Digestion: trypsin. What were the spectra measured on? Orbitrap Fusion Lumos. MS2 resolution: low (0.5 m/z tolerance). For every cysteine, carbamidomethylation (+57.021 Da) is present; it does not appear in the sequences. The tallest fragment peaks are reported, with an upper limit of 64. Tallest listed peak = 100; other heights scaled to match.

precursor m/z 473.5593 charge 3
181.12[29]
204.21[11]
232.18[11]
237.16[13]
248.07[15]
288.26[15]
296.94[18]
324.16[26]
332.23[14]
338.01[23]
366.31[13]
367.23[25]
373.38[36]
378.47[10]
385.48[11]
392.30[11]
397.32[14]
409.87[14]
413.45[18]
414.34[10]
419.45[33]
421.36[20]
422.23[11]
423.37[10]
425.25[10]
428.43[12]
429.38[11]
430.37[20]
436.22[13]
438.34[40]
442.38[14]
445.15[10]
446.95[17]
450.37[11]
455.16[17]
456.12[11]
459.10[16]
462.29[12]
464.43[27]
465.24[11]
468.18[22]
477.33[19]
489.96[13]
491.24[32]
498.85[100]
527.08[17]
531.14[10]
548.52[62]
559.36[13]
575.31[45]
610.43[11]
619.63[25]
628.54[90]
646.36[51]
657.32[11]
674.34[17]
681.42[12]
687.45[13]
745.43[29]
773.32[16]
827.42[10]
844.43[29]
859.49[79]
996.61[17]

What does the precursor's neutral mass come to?
Taking the proton mass 1.00728 off the m/z and then multiplying by 3 gives 1417.656 Da.

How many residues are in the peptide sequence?
It has 12 residues.

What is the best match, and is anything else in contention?
1) YCVHNVAHAYGK: very high

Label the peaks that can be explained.
204.21 y2, 288.26 y5²⁺, 324.16 b2, 367.23 y3, 373.38 y7²⁺, 419.45 y11³⁺, 430.37 y8²⁺, 438.34 y4, 491.24 b8²⁺, 498.85 y9²⁺, 527.08 b9²⁺, 548.52 y10²⁺, 575.31 y5, 628.54 y11²⁺, 646.36 y6, 657.32 b5-NH3, 674.34 b5, 745.43 y7, 773.32 b6, 844.43 b7, 859.49 y8, 996.61 y9

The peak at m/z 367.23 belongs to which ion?
m/z 367.23 represents y3, namely the last 3 residues (YGK), charge 1+.

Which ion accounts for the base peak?
Ion: y9²⁺. m/z: 498.85. Corresponds to the last 9 residues (HNVAHAYGK), charge 2+.

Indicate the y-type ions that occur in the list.
y2, y3, y4, y5, y6, y7, y8, y9, y10 and y11.